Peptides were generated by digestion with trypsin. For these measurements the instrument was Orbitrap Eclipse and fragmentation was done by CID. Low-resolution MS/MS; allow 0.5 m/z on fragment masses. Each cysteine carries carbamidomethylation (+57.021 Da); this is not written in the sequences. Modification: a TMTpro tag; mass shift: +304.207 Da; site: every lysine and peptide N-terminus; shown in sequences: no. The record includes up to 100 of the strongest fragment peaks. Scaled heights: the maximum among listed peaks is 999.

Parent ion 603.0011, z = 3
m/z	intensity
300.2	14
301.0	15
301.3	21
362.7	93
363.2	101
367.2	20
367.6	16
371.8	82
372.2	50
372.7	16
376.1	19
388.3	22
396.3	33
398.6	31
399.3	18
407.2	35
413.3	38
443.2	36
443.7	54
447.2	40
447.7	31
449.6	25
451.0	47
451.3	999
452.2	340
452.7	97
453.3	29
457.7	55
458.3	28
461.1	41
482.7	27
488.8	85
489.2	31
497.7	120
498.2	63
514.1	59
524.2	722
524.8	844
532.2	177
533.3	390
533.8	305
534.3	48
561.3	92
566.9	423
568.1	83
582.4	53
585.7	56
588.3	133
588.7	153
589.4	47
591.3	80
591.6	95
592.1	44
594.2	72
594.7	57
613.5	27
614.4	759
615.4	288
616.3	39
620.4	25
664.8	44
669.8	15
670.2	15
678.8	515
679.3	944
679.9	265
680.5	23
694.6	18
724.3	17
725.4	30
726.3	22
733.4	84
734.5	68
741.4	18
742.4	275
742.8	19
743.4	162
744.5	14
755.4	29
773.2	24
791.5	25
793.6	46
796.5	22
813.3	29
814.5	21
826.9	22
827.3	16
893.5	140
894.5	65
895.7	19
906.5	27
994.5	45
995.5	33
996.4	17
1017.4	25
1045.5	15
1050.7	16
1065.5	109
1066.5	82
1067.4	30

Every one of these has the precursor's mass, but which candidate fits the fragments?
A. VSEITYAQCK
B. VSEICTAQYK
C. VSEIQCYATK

Option B: VSEICTAQYK.

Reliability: high, 99%
Peak assignments:
m/z 371.8: y3++
m/z 451.3: y1
m/z 452.2: y1 isotope
m/z 457.7: y5++
m/z 488.8: b6-H2O++
m/z 497.7: b6++
m/z 524.2: b7-H2O++
m/z 533.3: b7++
m/z 588.3: b8-H2O++
m/z 614.4: y2
m/z 615.4: y2 isotope
m/z 620.4: b3
m/z 679.3: b9++
m/z 725.4: y3-NH3
m/z 733.4: b4
m/z 742.4: y3
m/z 796.5: y4-NH3
m/z 893.5: b5
m/z 894.5: b5 isotope
m/z 994.5: b6
m/z 995.5: b6 isotope
m/z 1065.5: b7
m/z 1066.5: b7 isotope